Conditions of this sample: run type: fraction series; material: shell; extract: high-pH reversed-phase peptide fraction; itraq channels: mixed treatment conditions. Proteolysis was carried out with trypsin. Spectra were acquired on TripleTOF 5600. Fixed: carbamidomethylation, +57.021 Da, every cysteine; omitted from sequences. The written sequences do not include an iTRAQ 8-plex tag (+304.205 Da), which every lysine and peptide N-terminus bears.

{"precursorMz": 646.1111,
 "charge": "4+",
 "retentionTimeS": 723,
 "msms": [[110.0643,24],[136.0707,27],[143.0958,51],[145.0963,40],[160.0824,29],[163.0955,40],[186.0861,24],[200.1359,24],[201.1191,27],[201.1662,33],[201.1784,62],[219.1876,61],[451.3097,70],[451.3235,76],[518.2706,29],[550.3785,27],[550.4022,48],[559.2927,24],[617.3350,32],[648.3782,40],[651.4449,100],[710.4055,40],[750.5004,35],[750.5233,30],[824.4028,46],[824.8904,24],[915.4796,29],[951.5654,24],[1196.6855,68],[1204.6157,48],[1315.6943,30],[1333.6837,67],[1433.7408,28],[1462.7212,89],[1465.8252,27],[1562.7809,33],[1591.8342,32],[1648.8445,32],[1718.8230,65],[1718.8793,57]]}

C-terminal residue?
It is lysine (K).

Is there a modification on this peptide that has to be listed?
No.

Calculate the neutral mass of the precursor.
The neutral mass is 2580.415 Da, from (m/z − 1.00728) × 4.

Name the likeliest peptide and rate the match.
* NLRGENESEEQGAIVTVK (confidence 0.99)

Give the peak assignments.
y1: 451.3235
y2: 550.3785
y3: 651.4449
y4: 750.5004
b7^2+: 559.2927
b8: 1204.6157
b9: 1333.6837
b10: 1462.7212
b12^2+: 824.4028
b13: 1718.8230

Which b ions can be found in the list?
b7, b8, b9, b10, b12 and b13.